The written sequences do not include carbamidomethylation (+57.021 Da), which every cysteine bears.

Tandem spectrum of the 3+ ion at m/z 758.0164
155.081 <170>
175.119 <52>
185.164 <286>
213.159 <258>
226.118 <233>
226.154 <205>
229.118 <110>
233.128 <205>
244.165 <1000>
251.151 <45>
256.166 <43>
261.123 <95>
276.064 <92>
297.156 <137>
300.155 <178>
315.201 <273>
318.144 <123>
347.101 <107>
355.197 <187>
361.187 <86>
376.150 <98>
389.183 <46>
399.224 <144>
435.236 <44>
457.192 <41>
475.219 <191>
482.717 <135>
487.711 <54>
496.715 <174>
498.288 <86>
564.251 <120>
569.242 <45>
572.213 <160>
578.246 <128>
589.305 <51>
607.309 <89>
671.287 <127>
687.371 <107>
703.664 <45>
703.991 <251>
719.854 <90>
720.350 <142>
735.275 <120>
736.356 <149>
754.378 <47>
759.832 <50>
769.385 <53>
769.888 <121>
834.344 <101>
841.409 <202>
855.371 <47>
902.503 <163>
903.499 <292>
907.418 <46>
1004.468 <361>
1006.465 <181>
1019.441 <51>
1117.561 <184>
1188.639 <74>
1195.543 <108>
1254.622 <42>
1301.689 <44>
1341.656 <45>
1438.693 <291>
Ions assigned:
244.17  y2
607.31  y5
754.38  y6
841.41  y7
1004.47  y8
1117.56  y9
1254.62  y10
1341.66  y11
1438.69  y12
719.85  y12²⁺
769.39  y13²⁺
1006.47  y18²⁺
703.66  y19³⁺
261.12  b2
318.14  b3
389.18  b4
735.28  b7
834.34  b8
578.25  b11²⁺
759.83  b14²⁺
226.15  y2-H2O
355.20  y3-H2O
589.31  y5-H2O
736.36  y6-H2O
569.24  b11-H2O²⁺
233.13  a2
361.19  a4
155.08  internal PG
226.12  internal PGA
251.15  internal HL
276.06  internal CD
297.16  internal PGAA
347.10  internal ACD
435.24  internal PSHL
572.21  internal PGAACD
720.35  y12²⁺ 13C
Ranking:
* YPGAACDVPSHLYSFSFEPK	99%
PTMs: only the fixed ones; Precursor mass error: -1.4 ppm; Share of listed intensity explained: 59%; Cleavages seen: 14 of 19; Organism: Pseudomonas aeruginosa; Residues whose order the peaks leave open: A5-D7, S16-E18, P19-K20

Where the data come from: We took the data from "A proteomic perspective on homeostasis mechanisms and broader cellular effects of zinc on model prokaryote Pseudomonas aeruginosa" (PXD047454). Species sampled: Pseudomonas aeruginosa PAO1. Conditions of this sample: material: cells; medium: M9 minimal medium; time: 16 h (mid-log phase). Protease for the digest: trypsin. Run on Q Exactive.